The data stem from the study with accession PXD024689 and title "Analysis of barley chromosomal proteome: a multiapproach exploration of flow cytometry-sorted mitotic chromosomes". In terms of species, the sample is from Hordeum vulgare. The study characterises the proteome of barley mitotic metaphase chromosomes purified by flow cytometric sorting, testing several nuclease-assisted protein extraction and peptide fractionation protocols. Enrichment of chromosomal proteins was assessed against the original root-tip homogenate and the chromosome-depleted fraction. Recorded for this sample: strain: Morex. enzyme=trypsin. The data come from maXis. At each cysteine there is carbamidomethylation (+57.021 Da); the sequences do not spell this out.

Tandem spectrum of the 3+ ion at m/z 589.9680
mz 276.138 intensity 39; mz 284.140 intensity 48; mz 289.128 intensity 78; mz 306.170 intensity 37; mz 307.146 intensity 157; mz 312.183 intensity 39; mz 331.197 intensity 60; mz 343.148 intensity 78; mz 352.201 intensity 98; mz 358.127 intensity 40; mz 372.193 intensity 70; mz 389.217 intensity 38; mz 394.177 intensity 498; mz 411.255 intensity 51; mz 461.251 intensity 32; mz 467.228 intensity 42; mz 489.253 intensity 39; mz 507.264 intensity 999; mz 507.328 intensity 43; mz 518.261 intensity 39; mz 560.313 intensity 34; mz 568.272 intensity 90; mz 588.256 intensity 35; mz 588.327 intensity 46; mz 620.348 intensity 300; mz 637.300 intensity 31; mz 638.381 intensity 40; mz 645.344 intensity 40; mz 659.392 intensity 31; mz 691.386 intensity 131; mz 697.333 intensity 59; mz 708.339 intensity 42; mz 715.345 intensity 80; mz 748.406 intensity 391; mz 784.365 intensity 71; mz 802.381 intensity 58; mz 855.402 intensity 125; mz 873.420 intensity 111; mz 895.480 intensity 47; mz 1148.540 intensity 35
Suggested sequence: TLHDTFSAFGAILSCK [0.99]
Modified residues: only the fixed ones
Elemental formula: C79H122N20O24S
Mass error: +9.0 ppm
Bonds covered: 12 of 15
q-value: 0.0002
Observed mass: 1766.882 Da
Stretches of unproven order: T1-H3, C15-K16
Fragment assignments: 507.264 -> y4; 394.177 -> y3; 748.406 -> y7; 620.348 -> y5; 307.146 -> y2; 691.386 -> y6; 855.402 -> b8-18; 873.420 -> b8; 352.201 -> b3; 568.272 -> b5; 715.345 -> b6; 784.365 -> b7-18; 697.333 -> b6-18; 802.381 -> b7; 895.480 -> y8; 467.228 -> b4; 489.253 -> y4-18; 276.138 -> int. AFG; 1148.540 -> b11